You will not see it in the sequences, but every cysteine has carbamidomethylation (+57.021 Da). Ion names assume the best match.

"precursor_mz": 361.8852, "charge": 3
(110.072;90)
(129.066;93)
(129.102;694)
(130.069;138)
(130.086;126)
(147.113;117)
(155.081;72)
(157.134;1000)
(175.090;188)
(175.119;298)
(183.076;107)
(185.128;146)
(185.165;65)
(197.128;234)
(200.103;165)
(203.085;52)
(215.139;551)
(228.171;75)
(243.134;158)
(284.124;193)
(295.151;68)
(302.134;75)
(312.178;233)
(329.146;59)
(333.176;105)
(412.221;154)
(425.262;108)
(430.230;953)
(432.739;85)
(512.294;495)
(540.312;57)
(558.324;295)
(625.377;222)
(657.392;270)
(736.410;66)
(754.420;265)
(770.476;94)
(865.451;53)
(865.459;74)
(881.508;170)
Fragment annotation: 147.113 (y1); 333.176 (y3); 430.230 (y4); 558.324 (y5); 657.392 (y6); 770.476 (y7); 185.128 (b2); 129.102 (y1-H2O); 130.086 (y1-NH3); 130.069 (y2-NH3²⁺); 412.221 (y4-H2O); 540.312 (y5-H2O); 881.508 (y8-H2O); 157.134 (a2); 155.081 (int(PG)); 215.139 (int(IE-CO)); 228.171 (int(VK)); 243.134 (int(IE)); 284.124 (int(PGE))
Ranked matches:
#1 AIEIVKPGEK (very high)
Modifications: none | Theoretical neutral mass: 1082.6336 Da | Precursor mass error: +0.2 ppm | Explained intensity: 63% | Bonds covered: 7 of 9 | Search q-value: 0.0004 | Measured neutral mass: 1082.634 Da | Residues the ladder does not order: A1-I2, G8-E9

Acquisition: Species in the dataset: Spodoptera frugiperda and Trichoplusia ni. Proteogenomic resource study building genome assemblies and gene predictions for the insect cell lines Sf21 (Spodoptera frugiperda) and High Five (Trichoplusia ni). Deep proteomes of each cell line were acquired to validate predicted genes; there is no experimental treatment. Experimental condition: strain: Sf21; material: cells; extract: tryptic peptides, high pH reversed-phase prefractionated; method: MaxQuant Andromeda peak list, HCD FTMS. Peptides were generated by digestion with trypsin. Fragment m/z values are singly charged equivalents where a charge could be assigned, and as recorded otherwise.